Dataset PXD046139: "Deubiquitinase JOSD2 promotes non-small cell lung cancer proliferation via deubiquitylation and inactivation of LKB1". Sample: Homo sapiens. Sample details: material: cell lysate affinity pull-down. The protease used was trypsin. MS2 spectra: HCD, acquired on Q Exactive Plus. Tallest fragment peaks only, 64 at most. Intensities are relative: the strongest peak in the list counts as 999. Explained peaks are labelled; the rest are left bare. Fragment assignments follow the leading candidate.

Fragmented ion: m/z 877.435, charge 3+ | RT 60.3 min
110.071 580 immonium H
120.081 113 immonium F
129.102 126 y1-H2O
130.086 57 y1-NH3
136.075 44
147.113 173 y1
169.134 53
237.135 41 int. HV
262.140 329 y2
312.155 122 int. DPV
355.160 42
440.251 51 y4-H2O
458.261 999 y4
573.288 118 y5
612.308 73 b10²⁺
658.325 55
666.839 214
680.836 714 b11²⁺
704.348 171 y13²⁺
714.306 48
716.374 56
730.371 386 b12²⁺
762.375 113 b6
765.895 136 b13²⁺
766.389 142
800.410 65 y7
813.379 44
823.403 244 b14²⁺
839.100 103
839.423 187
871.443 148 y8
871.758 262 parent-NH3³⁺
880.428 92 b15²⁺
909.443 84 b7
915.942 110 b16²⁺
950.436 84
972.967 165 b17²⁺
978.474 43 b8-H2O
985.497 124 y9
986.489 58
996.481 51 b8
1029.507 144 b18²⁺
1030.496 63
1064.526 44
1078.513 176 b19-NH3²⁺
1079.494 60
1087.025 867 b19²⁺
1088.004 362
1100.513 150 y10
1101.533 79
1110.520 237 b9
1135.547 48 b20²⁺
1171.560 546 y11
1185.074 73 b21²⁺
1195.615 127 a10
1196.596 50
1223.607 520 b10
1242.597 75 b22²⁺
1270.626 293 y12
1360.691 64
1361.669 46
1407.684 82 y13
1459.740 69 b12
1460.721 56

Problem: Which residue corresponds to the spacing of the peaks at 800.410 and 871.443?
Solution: The two peaks differ by 71.033; this matches alanine (A), residue mass 71.037.

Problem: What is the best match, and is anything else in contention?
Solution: DRFETIFSNLHVADNANLDPVDK
Confidence in the match: 0.99